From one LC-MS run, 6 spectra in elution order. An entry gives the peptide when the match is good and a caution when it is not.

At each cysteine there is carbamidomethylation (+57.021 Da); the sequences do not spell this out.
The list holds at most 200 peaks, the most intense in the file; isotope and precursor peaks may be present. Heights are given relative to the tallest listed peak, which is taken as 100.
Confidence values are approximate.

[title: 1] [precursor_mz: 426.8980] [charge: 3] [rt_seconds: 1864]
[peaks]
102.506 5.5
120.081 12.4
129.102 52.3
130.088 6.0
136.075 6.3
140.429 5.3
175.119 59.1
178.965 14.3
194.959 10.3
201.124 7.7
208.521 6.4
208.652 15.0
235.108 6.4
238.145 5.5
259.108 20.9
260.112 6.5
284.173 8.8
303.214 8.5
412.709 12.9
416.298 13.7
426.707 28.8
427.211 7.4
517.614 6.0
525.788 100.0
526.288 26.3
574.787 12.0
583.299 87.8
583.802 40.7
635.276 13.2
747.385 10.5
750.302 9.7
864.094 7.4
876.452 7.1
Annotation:
ion	m/z
y1	175.119
y2	303.214
y3	416.298
y3^2	208.652
y8^2	525.788
y9^2	583.299
y9-NH3^2	574.787
a2	201.124
F immonium	120.081
y8^2 13C	526.288
y9^2 13C	583.802
Sequence: IDFRSEDIKR
How sure: 90%
Lower-ranked matches: none

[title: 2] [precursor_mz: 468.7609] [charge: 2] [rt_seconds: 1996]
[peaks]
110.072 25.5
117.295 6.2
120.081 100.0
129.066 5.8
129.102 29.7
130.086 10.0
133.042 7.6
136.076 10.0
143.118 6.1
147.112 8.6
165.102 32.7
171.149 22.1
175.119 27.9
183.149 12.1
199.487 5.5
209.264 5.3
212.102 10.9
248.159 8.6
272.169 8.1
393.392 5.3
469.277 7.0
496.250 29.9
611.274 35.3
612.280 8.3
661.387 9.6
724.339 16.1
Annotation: none
Sequence: unknown

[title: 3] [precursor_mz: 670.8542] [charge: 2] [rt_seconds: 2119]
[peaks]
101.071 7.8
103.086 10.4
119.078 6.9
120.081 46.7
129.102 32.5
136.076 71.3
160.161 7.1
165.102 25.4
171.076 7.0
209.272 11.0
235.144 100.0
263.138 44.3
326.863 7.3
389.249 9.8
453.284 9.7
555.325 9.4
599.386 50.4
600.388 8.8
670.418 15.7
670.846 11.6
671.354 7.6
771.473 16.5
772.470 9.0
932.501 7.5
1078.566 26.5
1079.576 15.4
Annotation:
ion	m/z
y3	389.249
y5	599.386
y7	771.473
y9	1078.566
b2	263.138
y1-H2O	129.102
a2	235.144
int. PINK	453.284
F immonium	120.081
Y immonium	136.076
y5 13C	600.388
y7 13C	772.470
y9 13C	1079.576
Sequence: YVFCTAPINKK
How sure: 90%
Lower-ranked matches: none

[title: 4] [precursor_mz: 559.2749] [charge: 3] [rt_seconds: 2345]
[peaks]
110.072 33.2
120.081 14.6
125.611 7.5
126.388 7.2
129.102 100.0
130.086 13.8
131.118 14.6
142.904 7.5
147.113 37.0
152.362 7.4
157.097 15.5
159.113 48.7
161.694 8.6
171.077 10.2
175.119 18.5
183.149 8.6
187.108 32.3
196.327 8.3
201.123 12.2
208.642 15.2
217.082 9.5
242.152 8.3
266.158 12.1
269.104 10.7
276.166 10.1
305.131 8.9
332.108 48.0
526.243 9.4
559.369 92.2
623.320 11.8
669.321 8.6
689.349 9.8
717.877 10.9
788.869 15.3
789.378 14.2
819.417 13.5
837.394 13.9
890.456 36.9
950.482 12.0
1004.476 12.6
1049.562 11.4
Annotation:
ion	m/z
y1	147.113
y6	819.417
y7	890.456
y10^2	623.320
y13^2	788.869
b2	187.108
b9	1004.476
y1-H2O	129.102
y1-NH3	130.086
y2-H2O	266.158
y4-H2O	526.243
a2	159.113
int. SE	217.082
int. MH	269.104
int. SED	332.108
H immonium	110.072
F immonium	120.081
y13^2 13C	789.378
Sequence: VSEDLNQAFKEMHK
How sure: 98%
Lower-ranked matches: none

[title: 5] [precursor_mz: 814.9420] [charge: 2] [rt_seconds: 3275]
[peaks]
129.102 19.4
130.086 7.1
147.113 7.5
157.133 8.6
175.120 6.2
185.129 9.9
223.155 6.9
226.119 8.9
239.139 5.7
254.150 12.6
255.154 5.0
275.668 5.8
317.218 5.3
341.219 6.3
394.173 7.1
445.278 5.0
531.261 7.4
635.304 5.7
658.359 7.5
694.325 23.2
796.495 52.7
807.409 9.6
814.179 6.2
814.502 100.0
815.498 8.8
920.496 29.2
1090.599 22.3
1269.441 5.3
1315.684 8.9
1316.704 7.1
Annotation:
ion	m/z
y1	175.120
y5	531.261
y6	694.325
y7	807.409
y8	920.496
y10	1090.599
y12^2	658.359
b2	185.129
a2	157.133
int. PQ	226.119
Sequence: ALEPQGLLLYNGNAR
How sure: 99%
Lower-ranked matches: none

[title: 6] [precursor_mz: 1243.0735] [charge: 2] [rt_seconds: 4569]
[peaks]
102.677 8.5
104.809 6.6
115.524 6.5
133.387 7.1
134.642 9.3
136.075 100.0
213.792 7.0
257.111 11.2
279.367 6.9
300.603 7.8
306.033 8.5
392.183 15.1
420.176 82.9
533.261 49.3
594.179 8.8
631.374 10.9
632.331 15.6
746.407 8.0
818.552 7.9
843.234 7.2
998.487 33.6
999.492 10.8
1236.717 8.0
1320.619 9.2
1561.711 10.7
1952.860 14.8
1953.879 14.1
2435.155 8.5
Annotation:
ion	m/z
y5	631.374
y6	746.407
y8	998.487
y13	1561.711
y16	1952.860
b2	257.111
b3	420.176
b4	533.261
b5	632.331
a3	392.183
Y immonium	136.075
y8 13C	999.492
y16 13C	1953.879
Sequence: [Acetyl]-VDYIVEYDYDAVHDDELTIR
How sure: 90%
Lower-ranked matches: none

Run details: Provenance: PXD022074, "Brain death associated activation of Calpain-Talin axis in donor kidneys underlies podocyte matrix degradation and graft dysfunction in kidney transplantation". Sample organism: Homo sapiens. The sample: run type: fraction series; material: kidney cortex biopsy, pooled; fraction: gel slice 09. The peptides come from proteins digested with trypsin. Instrument = Q Exactive HF.